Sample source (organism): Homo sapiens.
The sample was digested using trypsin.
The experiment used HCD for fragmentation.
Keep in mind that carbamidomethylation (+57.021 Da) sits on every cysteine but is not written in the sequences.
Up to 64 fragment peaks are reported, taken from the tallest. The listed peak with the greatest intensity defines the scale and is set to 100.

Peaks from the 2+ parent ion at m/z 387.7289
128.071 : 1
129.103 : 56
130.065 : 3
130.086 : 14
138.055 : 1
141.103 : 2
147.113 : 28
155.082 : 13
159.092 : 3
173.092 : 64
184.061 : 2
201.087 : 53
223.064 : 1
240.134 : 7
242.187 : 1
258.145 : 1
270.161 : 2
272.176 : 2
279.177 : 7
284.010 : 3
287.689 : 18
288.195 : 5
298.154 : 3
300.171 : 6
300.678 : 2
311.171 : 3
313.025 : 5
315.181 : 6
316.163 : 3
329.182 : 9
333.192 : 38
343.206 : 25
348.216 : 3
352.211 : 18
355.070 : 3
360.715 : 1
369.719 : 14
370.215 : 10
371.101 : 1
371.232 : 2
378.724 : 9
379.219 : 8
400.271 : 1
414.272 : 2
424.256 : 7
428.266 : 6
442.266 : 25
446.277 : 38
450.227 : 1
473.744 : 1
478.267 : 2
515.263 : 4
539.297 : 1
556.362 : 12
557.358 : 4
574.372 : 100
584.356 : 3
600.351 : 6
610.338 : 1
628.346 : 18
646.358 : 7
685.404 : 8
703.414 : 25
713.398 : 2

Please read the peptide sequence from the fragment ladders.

The precursor has m/z 387.7289 and charge 2+, which gives a neutral mass of 773.443 Da.

From a start of water plus a proton (19.018), the y ions read from the C-terminal end:
y1 147.113: +128.095 = K
y2 333.192: +186.079 = W
y3 446.277: +113.085 = L/I
y4 574.372: +128.095 = K
y5 703.414: +129.042 = E
Last y ion to MH+: 71.04 = A

b ladder from the N-terminus, baseline proton = 1.007:
b2 201.087: +200.080 = a gap that could be A + E
b3 329.182: +128.095 = K
b4 442.266: +113.084 = L/I
b5 628.346: +186.080 = W
From the last b ion up to MH+ less water: 128.09 = K

The spectrum matches AEKIWK, whose calculated mass is 773.444 Da. The mass differences alone cannot distinguish L from I.

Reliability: secure
Annotated peaks: 147.11 y1, 333.19 y2, 446.28 y3, 574.37 y4, 287.69 y4++, 703.41 y5, 352.21 y5++, 201.09 b2, 329.18 b3, 442.27 b4, 628.35 b5, 129.10 y1-H2O, 130.09 y1-NH3, 315.18 y2-H2O, 316.16 y2-NH3, 428.27 y3-H2O, 556.36 y4-H2O, 279.18 y4-NH3++, 685.40 y5-H2O, 343.21 y5-H2O++, 311.17 b3-H2O, 424.26 b4-H2O, 610.34 b5-H2O, 173.09 a2, 414.27 a4, 600.35 a5, 378.72 parent-H2O++, 379.22 parent-NH3++, 240.13 int. EK-H2O, 242.19 int. KI, 258.15 int. EK, 272.18 int. IW-CO, 300.17 int. IW, 371.23 int. EKI, 159.09 immonium W